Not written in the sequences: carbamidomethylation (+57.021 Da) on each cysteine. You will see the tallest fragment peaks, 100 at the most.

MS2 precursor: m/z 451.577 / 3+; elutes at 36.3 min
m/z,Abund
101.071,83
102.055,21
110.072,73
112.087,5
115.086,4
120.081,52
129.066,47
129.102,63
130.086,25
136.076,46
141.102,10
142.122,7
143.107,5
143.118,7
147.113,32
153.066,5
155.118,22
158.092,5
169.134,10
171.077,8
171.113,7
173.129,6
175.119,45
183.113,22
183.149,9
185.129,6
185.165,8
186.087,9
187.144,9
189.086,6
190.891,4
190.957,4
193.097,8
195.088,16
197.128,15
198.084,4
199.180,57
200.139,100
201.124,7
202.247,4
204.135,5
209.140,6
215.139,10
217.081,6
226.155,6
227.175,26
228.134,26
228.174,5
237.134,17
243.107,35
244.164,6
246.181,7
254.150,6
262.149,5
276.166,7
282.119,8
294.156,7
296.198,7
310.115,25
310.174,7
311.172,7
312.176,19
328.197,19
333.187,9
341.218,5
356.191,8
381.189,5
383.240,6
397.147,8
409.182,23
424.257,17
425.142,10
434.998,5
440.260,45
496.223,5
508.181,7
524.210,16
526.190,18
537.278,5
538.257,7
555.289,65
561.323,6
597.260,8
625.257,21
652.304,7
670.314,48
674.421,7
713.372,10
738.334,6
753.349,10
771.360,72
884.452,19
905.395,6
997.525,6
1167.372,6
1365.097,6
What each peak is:
y1 +K	147.113
y2 +V	246.181
y3 +H	383.240
y4 +G	440.260
y5 +N[Deamidated]	555.289
y6 +D	670.314
y7 +T	771.360
y8 +L	884.452
y9 +L	997.525
b2 +GA	129.066
b3 +N	243.107
b4 +I	356.191
y1-H2O	129.102
y1-NH3	130.086
y5-NH3	538.257
y6-H2O	652.304
y7-H2O	753.349
a2	101.071
a4	328.197
internal GHV	294.156
internal N[Deamidated]GH	310.115
internal NIL	341.218
internal N[Deamidated]GHV	409.182
internal DN[Deamidated]GH	425.142
imm. H	110.072
Peptide call: GANILLTDN[Deamidated]GHVK
Est. probability: 99%
Mods: deamidation on N9
Chemical formula: C58H97N17O20
Calculated monoisotopic mass: 1351.7096 Da
Intensity explained: 45%
Cleavages seen: 11 of 12
Stretches of unproven order: G1-A2

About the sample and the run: In terms of species, the sample is from Homo sapiens. Experimental condition: material: fibroblast cells; treatment: interleukin 1-beta; extract: nuclear protein fraction; method: data-dependent LC-MS/MS, Q Exactive, label-free. Proteins were digested with trypsin. Precursor fragmentation: HCD.